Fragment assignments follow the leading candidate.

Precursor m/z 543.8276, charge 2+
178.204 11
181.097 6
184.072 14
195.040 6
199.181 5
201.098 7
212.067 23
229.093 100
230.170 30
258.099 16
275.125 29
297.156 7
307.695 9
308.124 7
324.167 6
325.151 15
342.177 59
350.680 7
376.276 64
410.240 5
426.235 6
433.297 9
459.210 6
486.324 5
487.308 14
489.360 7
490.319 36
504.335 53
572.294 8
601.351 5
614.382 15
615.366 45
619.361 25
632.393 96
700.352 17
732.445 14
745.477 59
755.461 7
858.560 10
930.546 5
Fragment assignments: y1 at 376.28, y2 at 504.34, y3 at 632.39, y4 at 745.48, y5 at 858.56, b2 at 229.09, b3 at 342.18, y2-H2O at 486.32, y2-NH3 at 487.31, y3-H2O at 614.38, y3-NH3 at 615.37, b2-NH3 at 212.07, b3-H2O at 324.17, b3-NH3 at 325.15, a2 at 201.10, tag ion at 230.17
Assignment: NNLIQQK[+229.1629] - 99%
Modified residues: a TMT 6/10/11-plex tag on K7; Monoisotopic mass: 1085.6396 Da; Precursor error: +1.0 ppm; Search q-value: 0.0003; Measured neutral mass: 1085.641 Da

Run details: Organism of origin: Mus musculus. Conditions of this sample: run type: fraction series; material: liver; genotype: Hlcs floxed; time: 24 h fasted; tmt mix: eGFP-injected control and iCre-injected Hlcs liver knockout; fraction: 20. Digestion was done with trypsin. Precursors were fragmented using HCD; instrument: Orbitrap Fusion Lumos.